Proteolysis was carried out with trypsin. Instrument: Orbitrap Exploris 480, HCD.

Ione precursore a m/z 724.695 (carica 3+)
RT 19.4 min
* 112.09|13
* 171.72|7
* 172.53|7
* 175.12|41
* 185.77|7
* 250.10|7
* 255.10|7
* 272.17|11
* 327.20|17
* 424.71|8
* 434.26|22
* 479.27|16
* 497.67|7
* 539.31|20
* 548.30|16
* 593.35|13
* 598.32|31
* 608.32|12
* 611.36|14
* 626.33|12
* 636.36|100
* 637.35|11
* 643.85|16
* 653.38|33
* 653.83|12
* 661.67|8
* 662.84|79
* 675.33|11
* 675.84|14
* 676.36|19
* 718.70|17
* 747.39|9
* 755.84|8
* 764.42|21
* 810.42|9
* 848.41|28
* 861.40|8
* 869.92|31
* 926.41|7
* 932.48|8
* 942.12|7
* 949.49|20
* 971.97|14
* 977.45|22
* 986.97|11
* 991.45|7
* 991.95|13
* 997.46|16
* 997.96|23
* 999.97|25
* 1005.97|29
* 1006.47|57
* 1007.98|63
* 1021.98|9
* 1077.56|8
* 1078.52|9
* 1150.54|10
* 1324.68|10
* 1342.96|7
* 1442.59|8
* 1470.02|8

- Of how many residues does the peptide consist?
  Residue count: 16.

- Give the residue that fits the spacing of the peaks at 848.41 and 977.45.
  Peak-to-peak difference 129.04; matches glutamate (E), residue mass 129.04.

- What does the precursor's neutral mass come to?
  Taking the proton mass 1.00728 off the m/z and then multiplying by 3 gives 2171.063 Da.

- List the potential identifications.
  [+304.2071]-ENQGDETQGQQPPQRR
Est. probability: 99%
Also possible: nothing close

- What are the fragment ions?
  {"Imm-R-NH3": 112.09, "y1": 175.12, "y5 2+": 327.20, "b1": 434.26, "int. PPQR": 479.27, "y4-NH3": 539.31, "b2": 548.30, "y10 2+": 598.32, "y5-NH3": 636.36, "y5": 653.38, "y11-H2O 2+": 653.83, "y11 2+": 662.84, "b3": 676.36, "precursor-H2O 3+": 718.70, "y6-NH3": 764.42, "b5": 848.41, "y15-NH3 2+": 861.40, "y15 2+": 869.92, "y8-NH3": 949.49, "b6": 977.45, "y9-NH3": 1077.56, "y11": 1324.68}